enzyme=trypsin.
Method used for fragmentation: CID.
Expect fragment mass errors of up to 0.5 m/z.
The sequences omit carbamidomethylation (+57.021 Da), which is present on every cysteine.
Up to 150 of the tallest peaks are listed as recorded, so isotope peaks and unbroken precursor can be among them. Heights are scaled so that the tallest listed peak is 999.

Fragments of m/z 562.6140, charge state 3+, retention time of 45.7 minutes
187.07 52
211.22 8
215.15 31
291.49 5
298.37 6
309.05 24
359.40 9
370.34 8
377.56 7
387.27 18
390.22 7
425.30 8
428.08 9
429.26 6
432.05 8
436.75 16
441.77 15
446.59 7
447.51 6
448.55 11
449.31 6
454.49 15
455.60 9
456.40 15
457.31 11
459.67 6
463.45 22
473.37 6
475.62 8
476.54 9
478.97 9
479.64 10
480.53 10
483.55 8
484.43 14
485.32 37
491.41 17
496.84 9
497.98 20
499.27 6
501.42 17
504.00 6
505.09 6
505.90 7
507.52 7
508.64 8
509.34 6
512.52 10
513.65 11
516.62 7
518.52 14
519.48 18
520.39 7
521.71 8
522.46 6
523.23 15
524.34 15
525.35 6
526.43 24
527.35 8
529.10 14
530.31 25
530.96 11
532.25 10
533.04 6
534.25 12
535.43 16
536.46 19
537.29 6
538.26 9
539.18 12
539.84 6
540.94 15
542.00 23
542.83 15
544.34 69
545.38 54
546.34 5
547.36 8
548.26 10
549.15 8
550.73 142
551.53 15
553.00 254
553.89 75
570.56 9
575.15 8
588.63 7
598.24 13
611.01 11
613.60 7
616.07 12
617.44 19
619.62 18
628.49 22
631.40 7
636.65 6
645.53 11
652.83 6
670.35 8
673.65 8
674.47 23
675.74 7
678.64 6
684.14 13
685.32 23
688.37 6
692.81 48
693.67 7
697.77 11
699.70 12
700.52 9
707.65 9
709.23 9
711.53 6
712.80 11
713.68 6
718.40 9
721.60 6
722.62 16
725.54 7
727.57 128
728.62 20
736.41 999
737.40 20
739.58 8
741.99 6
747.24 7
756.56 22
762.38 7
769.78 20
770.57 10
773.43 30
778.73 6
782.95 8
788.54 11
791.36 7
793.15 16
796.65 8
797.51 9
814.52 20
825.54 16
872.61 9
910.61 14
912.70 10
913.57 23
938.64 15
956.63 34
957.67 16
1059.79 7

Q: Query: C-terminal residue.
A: Arginine, i.e. R.

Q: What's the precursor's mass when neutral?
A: Result 1684.820 Da; calc: (m/z − 1.00728) × 3.

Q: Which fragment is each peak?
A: y6 at 674.47, y8++ at 463.45, y11++ at 628.49, y12++ at 692.81, y13++ at 736.41, b2 at 215.15, b14++ at 756.56, y13-H2O++ at 727.57, b10-H2O++ at 526.43, a2 at 187.07

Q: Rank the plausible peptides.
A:
1. TLSEQTTHNGPLMTR, 99%

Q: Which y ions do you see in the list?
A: y6, y8, y11, y12 and y13.

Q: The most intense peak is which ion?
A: What appears at m/z 736.41 is y13++, namely the last 13 residues (SEQTTHNGPLMTR), charge 2+.

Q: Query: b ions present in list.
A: b2 and b14.